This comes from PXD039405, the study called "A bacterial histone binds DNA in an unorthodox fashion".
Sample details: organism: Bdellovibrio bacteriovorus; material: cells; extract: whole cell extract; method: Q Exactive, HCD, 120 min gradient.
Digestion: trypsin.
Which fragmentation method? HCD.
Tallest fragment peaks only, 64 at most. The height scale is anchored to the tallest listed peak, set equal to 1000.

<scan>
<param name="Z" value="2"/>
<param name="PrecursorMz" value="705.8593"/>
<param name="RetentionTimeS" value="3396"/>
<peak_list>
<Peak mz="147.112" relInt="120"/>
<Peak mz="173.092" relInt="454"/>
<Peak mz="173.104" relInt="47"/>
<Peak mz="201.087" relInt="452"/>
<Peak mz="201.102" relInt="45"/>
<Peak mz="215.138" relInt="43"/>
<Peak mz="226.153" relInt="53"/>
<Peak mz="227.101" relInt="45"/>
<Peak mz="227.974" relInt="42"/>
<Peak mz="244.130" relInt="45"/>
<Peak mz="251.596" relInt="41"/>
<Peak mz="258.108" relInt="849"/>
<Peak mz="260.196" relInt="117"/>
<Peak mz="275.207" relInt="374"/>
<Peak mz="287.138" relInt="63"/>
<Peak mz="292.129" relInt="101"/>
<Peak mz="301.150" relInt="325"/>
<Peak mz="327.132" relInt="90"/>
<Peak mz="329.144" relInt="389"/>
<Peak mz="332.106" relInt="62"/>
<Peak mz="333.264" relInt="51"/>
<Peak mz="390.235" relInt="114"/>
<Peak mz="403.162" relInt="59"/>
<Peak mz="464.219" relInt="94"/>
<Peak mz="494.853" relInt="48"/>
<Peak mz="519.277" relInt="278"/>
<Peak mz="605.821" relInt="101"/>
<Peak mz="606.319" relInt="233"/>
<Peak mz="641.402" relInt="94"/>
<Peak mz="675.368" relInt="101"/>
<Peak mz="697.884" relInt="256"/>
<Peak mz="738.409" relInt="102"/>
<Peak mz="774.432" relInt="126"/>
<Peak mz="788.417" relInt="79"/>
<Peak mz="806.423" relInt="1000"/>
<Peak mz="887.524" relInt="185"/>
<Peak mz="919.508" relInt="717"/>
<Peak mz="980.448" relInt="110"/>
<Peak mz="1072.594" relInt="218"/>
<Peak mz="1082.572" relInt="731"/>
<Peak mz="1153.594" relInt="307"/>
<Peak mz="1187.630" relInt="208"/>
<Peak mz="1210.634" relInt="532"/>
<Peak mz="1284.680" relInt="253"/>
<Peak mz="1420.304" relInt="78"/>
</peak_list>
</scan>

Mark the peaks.
| m/z | ion |
|---|---|
| 147.112 | y1 |
| 275.207 | y2 |
| 390.235 | y3 |
| 519.277 | y4 |
| 806.423 | y7 |
| 919.508 | y8 |
| 1082.572 | y9 |
| 1210.634 | y11 |
| 605.821 | y11^2 |
| 201.087 | b2 |
| 258.108 | b3 |
| 329.144 | b4 |
| 788.417 | y7-H2O |
| 173.092 | a2 |
| 301.150 | a4 |
| 215.138 | int. LT |
| 244.130 | int. DK |
| 292.129 | int. GAY |

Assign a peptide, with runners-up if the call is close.
AEGAYLTSVEDKK
Reliability: very strong
Competing matches: nothing close

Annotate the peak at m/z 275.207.
Peak m/z 275.207 -> y2: the last 2 residues (KK), charge 1+.

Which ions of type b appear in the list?
b2, b3 and b4.